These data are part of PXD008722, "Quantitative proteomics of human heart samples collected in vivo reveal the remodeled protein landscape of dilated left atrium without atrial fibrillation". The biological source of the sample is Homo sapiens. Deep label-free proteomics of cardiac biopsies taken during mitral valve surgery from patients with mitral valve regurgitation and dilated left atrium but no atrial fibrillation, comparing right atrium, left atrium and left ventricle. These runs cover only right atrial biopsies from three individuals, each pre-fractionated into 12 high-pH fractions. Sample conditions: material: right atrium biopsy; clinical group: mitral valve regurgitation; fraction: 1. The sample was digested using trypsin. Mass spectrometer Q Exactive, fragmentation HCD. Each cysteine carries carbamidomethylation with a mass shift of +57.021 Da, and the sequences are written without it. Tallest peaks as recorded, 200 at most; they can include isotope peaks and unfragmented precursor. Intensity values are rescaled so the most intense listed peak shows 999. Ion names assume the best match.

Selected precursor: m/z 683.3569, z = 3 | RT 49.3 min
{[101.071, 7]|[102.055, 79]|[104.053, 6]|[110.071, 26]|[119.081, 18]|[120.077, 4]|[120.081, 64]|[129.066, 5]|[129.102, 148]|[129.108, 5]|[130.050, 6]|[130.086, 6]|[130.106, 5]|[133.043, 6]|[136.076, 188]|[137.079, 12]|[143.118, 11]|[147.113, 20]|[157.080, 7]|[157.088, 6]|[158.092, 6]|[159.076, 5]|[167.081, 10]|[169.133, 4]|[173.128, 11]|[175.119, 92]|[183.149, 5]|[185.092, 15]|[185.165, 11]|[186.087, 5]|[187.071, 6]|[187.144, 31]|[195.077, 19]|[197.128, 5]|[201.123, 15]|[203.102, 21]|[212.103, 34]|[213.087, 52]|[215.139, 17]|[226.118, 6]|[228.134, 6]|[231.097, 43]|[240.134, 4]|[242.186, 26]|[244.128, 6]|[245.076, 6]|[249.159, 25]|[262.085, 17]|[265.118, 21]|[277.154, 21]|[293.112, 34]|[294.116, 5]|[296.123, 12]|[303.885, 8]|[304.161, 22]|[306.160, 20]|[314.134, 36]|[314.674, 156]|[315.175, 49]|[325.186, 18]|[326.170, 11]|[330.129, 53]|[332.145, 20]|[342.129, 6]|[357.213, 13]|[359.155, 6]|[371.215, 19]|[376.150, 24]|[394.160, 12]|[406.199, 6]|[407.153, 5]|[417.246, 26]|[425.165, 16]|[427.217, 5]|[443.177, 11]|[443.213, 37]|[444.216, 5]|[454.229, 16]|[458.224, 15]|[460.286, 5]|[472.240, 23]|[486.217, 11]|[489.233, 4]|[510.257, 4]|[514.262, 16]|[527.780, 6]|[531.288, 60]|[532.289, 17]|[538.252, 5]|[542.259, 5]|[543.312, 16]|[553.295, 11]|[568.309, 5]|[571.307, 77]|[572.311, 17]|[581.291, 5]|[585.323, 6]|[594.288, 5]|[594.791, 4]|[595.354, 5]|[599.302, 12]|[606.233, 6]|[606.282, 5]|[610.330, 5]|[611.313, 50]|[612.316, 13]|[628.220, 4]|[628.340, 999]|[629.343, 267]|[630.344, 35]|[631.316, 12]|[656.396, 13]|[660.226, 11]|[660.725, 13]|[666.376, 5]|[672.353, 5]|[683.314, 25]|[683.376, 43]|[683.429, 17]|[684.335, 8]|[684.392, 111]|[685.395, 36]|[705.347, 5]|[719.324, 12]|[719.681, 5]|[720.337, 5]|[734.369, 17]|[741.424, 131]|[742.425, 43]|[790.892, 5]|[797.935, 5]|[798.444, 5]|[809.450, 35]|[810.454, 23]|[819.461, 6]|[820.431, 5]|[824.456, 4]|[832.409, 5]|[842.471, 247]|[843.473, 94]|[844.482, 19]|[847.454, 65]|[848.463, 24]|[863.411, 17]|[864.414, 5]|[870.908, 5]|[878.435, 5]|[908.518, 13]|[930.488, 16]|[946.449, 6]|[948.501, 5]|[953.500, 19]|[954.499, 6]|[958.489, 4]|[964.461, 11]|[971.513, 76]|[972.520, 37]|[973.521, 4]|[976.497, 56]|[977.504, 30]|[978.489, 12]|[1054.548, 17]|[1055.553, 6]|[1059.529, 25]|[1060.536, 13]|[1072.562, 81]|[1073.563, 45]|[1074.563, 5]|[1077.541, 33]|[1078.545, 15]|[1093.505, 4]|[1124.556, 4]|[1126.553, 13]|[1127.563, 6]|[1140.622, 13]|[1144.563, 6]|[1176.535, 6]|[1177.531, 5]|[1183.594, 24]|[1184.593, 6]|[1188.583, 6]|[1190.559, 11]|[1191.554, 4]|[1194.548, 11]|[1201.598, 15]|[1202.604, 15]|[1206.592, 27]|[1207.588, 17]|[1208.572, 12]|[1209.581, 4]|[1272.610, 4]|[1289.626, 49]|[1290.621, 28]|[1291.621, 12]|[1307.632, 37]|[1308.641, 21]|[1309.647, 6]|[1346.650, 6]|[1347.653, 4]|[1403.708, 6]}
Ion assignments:
175.119: y1
304.161: y2
417.246: y3
531.288: y4
628.340: y5
314.674: y5++
741.424: y6
371.215: y6++
842.471: y7
971.513: y8
1072.562: y9
1201.598: y10
242.186: b2
357.213: b3
472.240: b4
571.307: b5
847.454: b7
976.497: b8
1077.541: b9
1206.592: b10
1307.632: b11
158.092: y1-NH3
514.262: y4-NH3
610.330: y5-H2O
611.313: y5-NH3
306.160: y5-NH3++
824.456: y7-H2O
953.500: y8-H2O
1054.548: y9-H2O
527.780: y9-H2O++
1183.594: y10-H2O
1346.650: y11-H2O
454.229: b4-H2O
553.295: b5-H2O
277.154: b5-H2O++
666.376: b6-H2O
958.489: b8-H2O
1059.529: b9-H2O
1188.583: b10-H2O
1289.626: b11-H2O
543.312: a5
819.461: a7
948.501: a8
187.144: int(TL-CO)
197.128: int(TL-H2O)
203.102: int(ET-CO)
212.103: int(PN)
213.087: int(ET-H2O)
215.139: int(TL)
228.134: int(NL)
231.097: int(ET)
244.128: int(KD)
265.118: int(YE-CO)
293.112: int(YE)
314.134: int(TET-H2O)
325.186: int(LPN)
330.129: int(DDV)
332.145: int(TET)
359.155: int(KDD)
376.150: int(YET-H2O)
394.160: int(YET)
406.199: int(LYE)
443.213: int(DDVL)
458.224: int(KDDV)
102.055: imm E
136.076: imm Y
137.079: imm Y 13C
294.116: int(YE) 13C
315.175: y5++ 13C
444.216: int(DDVL) 13C
532.289: y4 13C
572.311: b5 13C
612.316: y5-NH3 13C
629.343: y5 13C
630.344: y5 13C2
742.425: y6 13C
843.473: y7 13C
844.482: y7 13C2
848.463: b7 13C
954.499: y8-H2O 13C
972.520: y8 13C
973.521: y8 13C2
977.504: b8 13C
1055.553: y9-H2O 13C
1060.536: b9-H2O 13C
1073.563: y9 13C
1074.563: y9 13C2
1078.545: b9 13C
1184.593: y10-H2O 13C
1202.604: y10 13C
1207.588: b10 13C
1290.621: b11-H2O 13C
1291.621: b11-H2O 13C2
1308.641: b11 13C
1309.647: b11 13C2
1347.653: y11-H2O 13C
Plausible peptides:
1. LKDDVLYETETLPNLER, very high
Elemental formula: C90H146N22O32; Precursor error: +0.7 ppm; Share of listed intensity explained: 77%; From protein: Myomesin-2 (MYOM2, P54296); Location: 1164-1180; Neutral mass: 2047.049 Da